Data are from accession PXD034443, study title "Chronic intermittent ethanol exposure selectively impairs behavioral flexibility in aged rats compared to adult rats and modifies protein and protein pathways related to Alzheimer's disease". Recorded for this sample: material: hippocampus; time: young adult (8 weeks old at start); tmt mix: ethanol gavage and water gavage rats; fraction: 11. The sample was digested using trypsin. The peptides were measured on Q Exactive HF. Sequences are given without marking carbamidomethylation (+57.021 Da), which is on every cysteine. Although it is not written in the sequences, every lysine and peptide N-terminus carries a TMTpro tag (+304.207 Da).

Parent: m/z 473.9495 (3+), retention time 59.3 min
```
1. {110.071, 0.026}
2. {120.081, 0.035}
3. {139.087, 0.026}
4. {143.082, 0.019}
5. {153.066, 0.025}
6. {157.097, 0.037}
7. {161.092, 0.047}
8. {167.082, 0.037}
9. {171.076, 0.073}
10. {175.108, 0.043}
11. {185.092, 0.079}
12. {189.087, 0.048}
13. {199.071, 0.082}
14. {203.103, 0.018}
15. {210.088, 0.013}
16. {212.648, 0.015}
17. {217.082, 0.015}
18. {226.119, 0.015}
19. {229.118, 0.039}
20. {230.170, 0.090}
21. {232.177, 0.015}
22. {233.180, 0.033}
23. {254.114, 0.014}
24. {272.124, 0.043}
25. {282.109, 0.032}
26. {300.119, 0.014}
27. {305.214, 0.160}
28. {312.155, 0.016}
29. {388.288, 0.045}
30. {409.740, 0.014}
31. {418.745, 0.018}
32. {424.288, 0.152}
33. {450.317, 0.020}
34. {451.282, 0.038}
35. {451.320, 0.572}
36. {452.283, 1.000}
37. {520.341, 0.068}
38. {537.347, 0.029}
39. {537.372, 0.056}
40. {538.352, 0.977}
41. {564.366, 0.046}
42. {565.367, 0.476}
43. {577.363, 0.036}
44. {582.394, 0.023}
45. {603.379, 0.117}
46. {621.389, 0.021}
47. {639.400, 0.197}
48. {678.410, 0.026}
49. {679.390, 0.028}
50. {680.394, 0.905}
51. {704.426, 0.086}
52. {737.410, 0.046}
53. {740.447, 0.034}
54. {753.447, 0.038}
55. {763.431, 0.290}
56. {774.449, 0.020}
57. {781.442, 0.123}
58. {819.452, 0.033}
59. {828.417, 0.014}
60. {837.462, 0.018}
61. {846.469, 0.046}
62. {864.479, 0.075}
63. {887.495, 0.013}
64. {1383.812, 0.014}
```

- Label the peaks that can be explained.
  b1 (452.283); y2 (538.352); b3 (680.394); y1 (451.320); b2 (565.367); b4-18 (763.431); y3 (639.400); cleaved tag (305.214); a1 (424.288); b4 (781.442); int DT-18 (199.071); int TT-18 (185.092); b5-18 (864.479); int TS-18 (171.076); y2-18 (520.341); a2 (537.372); int TS (189.087); int TS-28 (161.092); int TT-28 (175.108); int ID (229.118); a4 (753.447); imm(F) (120.081); y4 (740.447); y3-18 (621.389); int TT (203.103); y5-18 (837.462); int DT (217.082)

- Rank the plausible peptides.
  * FIDTTSK	very strong, 99%

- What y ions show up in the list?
  y1, y2, y3 and y4.

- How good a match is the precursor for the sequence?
  0.0 ppm, based on a calculated m/z of 473.9495.

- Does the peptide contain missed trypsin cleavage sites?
  The peptide contains none.

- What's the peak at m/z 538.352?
  m/z: 538.352 | Ion: y2 | Description: the last 2 residues (SK), charge 1+